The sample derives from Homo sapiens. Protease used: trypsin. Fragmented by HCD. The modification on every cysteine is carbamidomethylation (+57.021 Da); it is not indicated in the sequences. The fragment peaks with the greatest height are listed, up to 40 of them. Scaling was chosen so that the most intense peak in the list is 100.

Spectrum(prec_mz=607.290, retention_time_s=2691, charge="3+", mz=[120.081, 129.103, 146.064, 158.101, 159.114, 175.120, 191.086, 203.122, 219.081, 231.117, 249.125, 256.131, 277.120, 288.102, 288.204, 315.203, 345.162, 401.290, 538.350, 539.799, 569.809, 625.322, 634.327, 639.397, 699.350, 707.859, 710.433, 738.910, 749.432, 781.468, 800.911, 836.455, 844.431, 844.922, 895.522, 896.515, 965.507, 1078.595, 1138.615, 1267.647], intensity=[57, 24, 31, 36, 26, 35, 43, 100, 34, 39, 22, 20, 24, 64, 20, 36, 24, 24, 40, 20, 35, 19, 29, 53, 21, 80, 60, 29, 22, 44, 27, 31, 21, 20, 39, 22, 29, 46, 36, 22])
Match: MSSVFEDQNAATHLIR at M+1 (confidence 90%)
Modified residues: none; Elemental formula: C77H123N23O26S; Theoretical neutral mass: 1817.8730 Da; Intensity explained: 61%; Source protein: [Pyruvate dehydrogenase [acetyl-transferring]]-phosphatase 1, mitochondrial (PDP1, Q9P0J1); Protein positions: 469-484; Stretches of unproven order: S3-V4, D7-Q8
Fragment assignments:
ion	m/z
imm F	120.08
y_1	175.12
a_2	191.09
b_2	219.08
internal-FE-CO	249.13
internal-FE	277.12
b_3-H2O	288.10
y_2	288.20
y_3	401.29
y_4	538.35
y_10++	569.81
y_11-H2O++	625.32
y_11++	634.33
y_5	639.40
y_12-NH3++	699.35
y_12++	707.86
y_6	710.43
y_7	781.47
y_14++	800.91
y_15++	844.43
y_8	895.52
y_10	1138.62
y_11	1267.65